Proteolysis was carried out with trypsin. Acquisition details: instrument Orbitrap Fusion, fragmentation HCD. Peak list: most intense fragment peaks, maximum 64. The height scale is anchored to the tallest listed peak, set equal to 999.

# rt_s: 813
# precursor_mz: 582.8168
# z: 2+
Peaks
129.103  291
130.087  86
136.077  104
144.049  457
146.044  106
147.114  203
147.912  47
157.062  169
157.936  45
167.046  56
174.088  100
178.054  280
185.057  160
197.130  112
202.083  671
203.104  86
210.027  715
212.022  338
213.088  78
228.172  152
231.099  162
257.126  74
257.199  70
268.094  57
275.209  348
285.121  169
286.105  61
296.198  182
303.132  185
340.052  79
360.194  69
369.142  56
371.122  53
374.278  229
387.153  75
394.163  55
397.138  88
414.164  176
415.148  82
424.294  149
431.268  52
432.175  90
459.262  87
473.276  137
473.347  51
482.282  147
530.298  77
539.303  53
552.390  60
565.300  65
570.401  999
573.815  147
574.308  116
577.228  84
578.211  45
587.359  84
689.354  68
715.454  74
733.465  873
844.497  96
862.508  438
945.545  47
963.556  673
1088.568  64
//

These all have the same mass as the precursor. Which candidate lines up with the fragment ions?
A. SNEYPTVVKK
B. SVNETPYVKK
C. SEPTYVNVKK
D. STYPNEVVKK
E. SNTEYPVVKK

E: SNTEYPVVKK.

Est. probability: 99%
Labelled peaks:
y5 570.40
y6 733.47
y8 963.56
b2 202.08
y7 862.51
y2 275.21
y1-H2O 129.10
y3 374.28
y1 147.11
b3 303.13
PVV internal 296.20
b4-H2O 414.16
b3-H2O 285.12
TE internal 231.10
b2-NH3 185.06
VK internal 228.17
PVVK internal 424.29
parent-H2O²⁺ 573.82
y8²⁺ 482.28
y8-H2O²⁺ 473.28
parent-NH3²⁺ 574.31
PV internal 197.13
immonium Y 136.08
a2 174.09
y7-H2O 844.50
b4 432.18
YPVV internal 459.26
TE-CO internal 203.10
y1-NH3 130.09
b5-H2O 577.23
b4-NH3 415.15
TE-H2O internal 213.09
y9-H2O²⁺ 530.30
y2-H2O 257.20
YPV internal 360.19
b3-NH3 286.11
TEY internal 394.16
y9²⁺ 539.30
y4 473.35
y8-H2O 945.55
b5-NH3 578.21